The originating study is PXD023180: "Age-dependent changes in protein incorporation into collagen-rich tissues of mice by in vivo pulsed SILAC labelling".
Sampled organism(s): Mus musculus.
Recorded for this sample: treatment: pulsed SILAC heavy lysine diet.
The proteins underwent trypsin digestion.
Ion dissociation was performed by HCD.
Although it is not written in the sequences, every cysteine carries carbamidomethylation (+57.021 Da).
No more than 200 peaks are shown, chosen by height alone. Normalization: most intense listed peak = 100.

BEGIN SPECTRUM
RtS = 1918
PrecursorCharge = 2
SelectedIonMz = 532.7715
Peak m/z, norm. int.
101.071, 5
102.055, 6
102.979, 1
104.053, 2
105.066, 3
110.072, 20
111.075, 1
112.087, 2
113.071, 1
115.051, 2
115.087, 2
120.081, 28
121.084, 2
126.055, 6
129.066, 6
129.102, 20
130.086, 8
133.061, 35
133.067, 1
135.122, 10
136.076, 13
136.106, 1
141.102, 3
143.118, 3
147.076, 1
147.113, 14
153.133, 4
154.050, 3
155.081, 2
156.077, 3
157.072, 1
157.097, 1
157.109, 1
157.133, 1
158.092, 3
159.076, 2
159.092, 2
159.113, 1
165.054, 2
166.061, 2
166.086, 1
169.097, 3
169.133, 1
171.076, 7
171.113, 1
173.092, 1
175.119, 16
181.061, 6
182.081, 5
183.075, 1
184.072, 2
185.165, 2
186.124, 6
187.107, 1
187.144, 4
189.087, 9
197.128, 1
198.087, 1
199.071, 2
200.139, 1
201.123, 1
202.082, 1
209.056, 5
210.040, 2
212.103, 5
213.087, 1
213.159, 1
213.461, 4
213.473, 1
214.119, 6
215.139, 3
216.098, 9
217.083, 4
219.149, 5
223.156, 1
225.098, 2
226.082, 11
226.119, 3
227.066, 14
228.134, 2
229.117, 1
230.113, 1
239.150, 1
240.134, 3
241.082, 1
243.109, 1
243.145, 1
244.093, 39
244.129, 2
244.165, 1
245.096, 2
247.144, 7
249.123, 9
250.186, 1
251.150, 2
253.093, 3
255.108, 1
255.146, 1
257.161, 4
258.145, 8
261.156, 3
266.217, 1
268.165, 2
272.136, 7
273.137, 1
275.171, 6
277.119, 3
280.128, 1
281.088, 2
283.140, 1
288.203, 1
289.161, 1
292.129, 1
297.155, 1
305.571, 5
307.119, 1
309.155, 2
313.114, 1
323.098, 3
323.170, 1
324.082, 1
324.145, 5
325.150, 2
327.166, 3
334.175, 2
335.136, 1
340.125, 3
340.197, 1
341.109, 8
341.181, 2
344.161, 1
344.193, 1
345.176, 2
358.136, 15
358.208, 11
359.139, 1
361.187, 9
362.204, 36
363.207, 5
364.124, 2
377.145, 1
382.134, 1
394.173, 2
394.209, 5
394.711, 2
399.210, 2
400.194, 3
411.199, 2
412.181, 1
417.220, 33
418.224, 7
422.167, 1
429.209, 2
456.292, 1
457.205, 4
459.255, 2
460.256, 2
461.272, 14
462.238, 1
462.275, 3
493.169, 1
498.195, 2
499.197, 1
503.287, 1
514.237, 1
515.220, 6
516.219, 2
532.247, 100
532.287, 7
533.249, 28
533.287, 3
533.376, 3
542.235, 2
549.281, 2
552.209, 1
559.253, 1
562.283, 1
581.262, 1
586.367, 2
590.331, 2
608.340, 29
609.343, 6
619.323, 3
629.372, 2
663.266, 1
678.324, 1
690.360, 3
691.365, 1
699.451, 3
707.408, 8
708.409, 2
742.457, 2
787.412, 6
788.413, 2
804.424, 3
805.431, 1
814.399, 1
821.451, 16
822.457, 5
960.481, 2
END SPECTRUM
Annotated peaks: 244.09 = b2, 362.20 = y3, 608.34 = y5, 120.08 = imm(F), 129.10 = y1-H2O, 821.45 = y7, 358.14 = b3, 147.11 = y1, 461.27 = y4, 227.07 = b2-NH3, 226.08 = b2-H2O, 216.10 = a2, 361.19 = internal-NVF, 341.11 = b3-NH3, 258.15 = y2-NH3, 707.41 = y6, 130.09 = y1-NH3, 609.34 = y5 M+1, 275.17 = y2, 363.21 = y3 M+1, 101.07 = imm(Q), 822.46 = y7 M+1, 457.21 = b4, 257.16 = y2-H2O, 462.28 = y4 M+1, 804.42 = y7-NH3, 340.13 = b3-H2O, 708.41 = y6 M+1, 245.10 = b2 M+1, 345.18 = y3-NH3, 121.08 = imm(F) M+1, 460.26 = internal-NVFV, 590.33 = y5-H2O, 334.18 = internal-FVS, 429.21 = a4, 359.14 = b3 M+1, 344.19 = y3-H2O, 805.43 = y7-NH3 M+1, 462.24 = internal-FVSQ
Putative peptide: DQNVFVSQK
Confidence in the match: near certain, 99%
Molecular formula: C46H73N13O16
Calculated monoisotopic mass: 1063.5298 Da
Precursor mass error: -1.3 ppm
Matched intensity: 36%
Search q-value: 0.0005
Protein's organism: Mus musculus